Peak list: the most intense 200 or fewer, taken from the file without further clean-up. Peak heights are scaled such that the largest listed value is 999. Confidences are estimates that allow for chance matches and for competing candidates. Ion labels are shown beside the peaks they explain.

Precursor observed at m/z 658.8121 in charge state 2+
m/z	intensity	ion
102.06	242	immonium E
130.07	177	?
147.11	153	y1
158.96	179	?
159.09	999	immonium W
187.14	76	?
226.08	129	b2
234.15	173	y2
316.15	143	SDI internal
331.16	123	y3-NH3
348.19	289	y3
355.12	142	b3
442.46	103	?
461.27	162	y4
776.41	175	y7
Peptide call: [Gln->pyro-Glu]-QNEWSDILNSK
Confidence in the match: high, 99%
Alternatives: n/a
Bond coverage: 7 of 10 | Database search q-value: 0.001 | Order taken from the database: Q1-N2, S5-I7

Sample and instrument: For digestion, trypsin was used. Analysis was carried out on Q Exactive.